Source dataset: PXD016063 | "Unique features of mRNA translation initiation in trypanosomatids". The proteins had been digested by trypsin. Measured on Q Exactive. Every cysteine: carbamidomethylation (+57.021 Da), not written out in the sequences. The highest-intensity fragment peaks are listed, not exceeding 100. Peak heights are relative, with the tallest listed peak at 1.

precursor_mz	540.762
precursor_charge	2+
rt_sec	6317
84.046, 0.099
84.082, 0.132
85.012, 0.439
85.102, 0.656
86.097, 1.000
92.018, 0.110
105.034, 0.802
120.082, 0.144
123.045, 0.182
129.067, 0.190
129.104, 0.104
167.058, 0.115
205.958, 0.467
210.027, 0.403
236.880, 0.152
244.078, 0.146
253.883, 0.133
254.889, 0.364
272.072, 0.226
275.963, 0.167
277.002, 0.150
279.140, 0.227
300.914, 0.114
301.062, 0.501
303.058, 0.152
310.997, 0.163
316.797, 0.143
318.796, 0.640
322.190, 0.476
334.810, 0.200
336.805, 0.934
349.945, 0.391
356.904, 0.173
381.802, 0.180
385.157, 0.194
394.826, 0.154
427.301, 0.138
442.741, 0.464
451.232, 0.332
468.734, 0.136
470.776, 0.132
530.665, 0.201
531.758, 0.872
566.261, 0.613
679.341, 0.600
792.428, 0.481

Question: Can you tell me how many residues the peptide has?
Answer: 8 residues in total.

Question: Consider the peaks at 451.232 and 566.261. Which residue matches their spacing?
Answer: The residue mass of aspartate (D) is 115.027, which matches the gap of 115.029.

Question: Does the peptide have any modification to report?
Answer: No reportable modification.

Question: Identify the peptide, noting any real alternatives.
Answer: QCLLDEFR
Reliability: 99%

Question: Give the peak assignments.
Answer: 84.046 -> immonium E-H2O; 86.097 -> immonium L/I; 120.082 -> immonium F; 272.072 -> b2-NH3; 322.190 -> y2; 385.157 -> b3-NH3; 451.232 -> y3; 531.758 -> prec-H2O 2+; 566.261 -> y4; 679.341 -> y5; 792.428 -> y6

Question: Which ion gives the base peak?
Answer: At m/z 86.097: immonium L/I, corresponding to the immonium ion of leucine or isoleucine.

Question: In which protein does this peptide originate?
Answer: Uncharacterized protein (Tc00.1047053507711.280, Q4DZQ0, Trypanosoma cruzi), residues 301 to 308 (other genes whose proteins hold it: 1).